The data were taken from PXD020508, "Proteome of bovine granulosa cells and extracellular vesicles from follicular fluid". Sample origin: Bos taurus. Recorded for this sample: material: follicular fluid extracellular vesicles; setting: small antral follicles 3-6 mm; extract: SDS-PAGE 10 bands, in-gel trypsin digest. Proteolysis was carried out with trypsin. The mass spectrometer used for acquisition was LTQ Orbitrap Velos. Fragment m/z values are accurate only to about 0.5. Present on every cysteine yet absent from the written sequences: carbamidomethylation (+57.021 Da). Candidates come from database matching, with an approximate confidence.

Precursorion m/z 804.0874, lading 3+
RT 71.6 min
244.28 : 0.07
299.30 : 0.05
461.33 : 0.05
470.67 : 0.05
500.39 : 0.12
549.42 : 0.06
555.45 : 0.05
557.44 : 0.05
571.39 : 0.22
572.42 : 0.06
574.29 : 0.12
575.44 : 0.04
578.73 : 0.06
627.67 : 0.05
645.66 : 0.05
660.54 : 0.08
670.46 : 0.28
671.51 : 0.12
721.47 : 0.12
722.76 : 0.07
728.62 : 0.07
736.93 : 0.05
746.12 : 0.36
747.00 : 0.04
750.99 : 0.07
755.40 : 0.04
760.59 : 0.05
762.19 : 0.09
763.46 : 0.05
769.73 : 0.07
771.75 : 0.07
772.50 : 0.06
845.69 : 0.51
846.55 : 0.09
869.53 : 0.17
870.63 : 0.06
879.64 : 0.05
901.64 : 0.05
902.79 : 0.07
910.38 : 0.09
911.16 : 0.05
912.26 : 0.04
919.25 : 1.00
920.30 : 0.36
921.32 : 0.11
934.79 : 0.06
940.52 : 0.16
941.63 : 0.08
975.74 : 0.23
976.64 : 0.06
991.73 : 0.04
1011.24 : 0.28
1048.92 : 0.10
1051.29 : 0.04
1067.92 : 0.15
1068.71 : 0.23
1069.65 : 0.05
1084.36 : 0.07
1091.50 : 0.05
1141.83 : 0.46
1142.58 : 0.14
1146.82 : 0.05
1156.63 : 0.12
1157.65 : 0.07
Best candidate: KFNALFAQGNYSEAAKVAANAPK
Posterior probability: 99%
Modifications: none; Molecular formula: C109H168N30O32; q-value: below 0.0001; Organism: Bos taurus; Observed mass: 2409.240 Da; Residues the ladder does not order: A7-Q8, G9-N10, S12-E13, A15-K16, P22-K23
Peak annotations:
- 244.28: y2
- 461.33: b4
- 500.39: y5
- 571.39: y6
- 572.42: y6 13C
- 574.29: b5
- 575.44: b5 13C
- 660.54: y13++
- 670.46: y7
- 721.47: b6
- 746.12: y15++
- 845.69: y17++
- 869.53: y9
- 870.63: y9 13C
- 919.25: y18++
- 940.52: y10
- 941.63: y10 13C
- 975.74: y19++
- 991.73: b19++
- 1011.24: y20++
- 1048.92: b20++
- 1067.92: y21++
- 1084.36: b21++
- 1091.50: b10
- 1141.83: y22++
- 1156.63: y12
- 1157.65: y12 13C